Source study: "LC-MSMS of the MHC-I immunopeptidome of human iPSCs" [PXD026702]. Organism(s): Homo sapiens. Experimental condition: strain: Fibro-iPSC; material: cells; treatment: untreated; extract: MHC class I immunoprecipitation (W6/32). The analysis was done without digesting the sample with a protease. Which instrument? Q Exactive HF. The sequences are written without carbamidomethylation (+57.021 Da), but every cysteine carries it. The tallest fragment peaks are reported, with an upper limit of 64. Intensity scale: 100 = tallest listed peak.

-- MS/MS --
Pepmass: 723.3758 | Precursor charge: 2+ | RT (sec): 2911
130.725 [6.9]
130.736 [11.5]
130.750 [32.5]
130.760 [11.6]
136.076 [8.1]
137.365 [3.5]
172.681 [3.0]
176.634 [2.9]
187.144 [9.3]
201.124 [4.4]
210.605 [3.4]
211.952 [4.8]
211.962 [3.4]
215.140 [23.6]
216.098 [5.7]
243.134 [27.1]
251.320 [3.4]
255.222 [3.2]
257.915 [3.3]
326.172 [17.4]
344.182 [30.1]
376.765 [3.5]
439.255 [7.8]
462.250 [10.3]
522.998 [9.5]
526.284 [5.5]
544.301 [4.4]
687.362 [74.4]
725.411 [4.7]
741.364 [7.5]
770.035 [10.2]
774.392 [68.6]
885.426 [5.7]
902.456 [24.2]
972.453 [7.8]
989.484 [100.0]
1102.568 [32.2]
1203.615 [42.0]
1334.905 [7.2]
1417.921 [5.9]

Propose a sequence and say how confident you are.
LETLSQSPQGRVM (99%)

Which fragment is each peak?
[(989.484, "y9"), (687.362, "y6"), (774.392, "y7"), (1203.615, "y11"), (1102.568, "y10"), (344.182, "b3"), (243.134, "b2"), (902.456, "y8"), (215.140, "a2"), (326.172, "b3-H2O"), (462.250, "y4"), (972.453, "y9-NH3"), (439.255, "b4-H2O"), (216.098, "int(SQ)"), (885.426, "y8-NH3"), (526.284, "b5-H2O"), (544.301, "b5"), (201.124, "int(LS)")]

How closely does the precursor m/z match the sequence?
Calculation gives m/z 723.3745, hence an error of +1.8 ppm.

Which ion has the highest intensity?
m/z 989.484 is assigned as y9, that is, the last 9 residues (SQSPQGRVM), charge 1+.

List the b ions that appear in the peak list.
b2, b3 and b5.

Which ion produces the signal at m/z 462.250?
At m/z 462.250 the ion is y4, which denotes the last 4 residues (GRVM), charge 1+.